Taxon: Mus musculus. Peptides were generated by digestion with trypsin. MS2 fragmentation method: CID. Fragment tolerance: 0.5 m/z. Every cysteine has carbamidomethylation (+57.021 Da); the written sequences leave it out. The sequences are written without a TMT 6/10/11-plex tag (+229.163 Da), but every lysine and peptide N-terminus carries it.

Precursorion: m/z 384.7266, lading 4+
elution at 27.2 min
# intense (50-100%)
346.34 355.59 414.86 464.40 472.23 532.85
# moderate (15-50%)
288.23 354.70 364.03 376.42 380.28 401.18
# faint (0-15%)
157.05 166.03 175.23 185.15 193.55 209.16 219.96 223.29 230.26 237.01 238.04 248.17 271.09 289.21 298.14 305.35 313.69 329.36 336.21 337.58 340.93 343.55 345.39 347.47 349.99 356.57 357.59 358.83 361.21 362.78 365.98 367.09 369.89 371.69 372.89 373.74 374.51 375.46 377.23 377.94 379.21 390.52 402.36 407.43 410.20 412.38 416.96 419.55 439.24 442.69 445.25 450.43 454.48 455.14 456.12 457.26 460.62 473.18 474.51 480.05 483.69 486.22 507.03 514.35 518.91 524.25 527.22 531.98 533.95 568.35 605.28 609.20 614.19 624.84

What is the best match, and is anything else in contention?
RSPEEVHALLR, 99%

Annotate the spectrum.
288.23 is y2; 305.35 is y5^2; 354.70 is y6^2; 355.59 is b7^3 or y9^3; 379.21 is b8^3; 380.28 is precursor-H2O^4; 401.18 is y3; 402.36 is y3 13C; 414.86 is b5^2; 464.40 is b6^2; 472.23 is y4

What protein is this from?
Protein C-mannosyl-transferase DPY19L3 (Dpy19l3, Q71B07), residues 618 to 628.

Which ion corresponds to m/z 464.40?
m/z 464.40: b6^2, the first 6 residues (RSPEEV), charge 2+.

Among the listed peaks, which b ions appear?
b5, b6 and b8.

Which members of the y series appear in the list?
y2, y3, y4, y5 and y6.